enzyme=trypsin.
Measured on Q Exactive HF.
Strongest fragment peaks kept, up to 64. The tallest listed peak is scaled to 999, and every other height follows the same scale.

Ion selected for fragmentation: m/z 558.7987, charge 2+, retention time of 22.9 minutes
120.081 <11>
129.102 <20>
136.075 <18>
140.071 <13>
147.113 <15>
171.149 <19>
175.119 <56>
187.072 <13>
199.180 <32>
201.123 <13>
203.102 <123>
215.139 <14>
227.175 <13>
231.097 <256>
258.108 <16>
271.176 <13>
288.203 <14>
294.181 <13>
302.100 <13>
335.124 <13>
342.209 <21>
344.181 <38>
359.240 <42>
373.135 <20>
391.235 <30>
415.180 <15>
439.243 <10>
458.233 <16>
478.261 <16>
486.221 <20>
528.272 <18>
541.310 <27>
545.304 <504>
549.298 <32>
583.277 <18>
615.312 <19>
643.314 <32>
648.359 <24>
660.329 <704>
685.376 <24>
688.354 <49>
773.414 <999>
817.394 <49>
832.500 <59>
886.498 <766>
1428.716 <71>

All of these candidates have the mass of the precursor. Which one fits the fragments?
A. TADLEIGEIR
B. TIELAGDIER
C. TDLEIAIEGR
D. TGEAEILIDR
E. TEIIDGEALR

Option E. A count of matched b and y ions gives 3 for A, 5 for B, 2 for C, 1 for D and 9 for E.

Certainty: 99%
Annotated peaks: 773.41 y_7 | 886.50 y_8 | 660.33 y_6 | 545.30 y_5 | 231.10 b_2 | 203.10 a_2 | 175.12 y_1 | 359.24 y_3 | 344.18 b_3 | 199.18 int(II-CO) | 342.21 y_3-NH3 | 373.14 int(DGEA) | 528.27 y_5-NH3 | 258.11 int(GEA) | 415.18 int(IDGE) | 288.20 y_2 | 271.18 y_2-NH3 | 227.18 int(II) | 302.10 int(DGE) | 187.07 int(GE)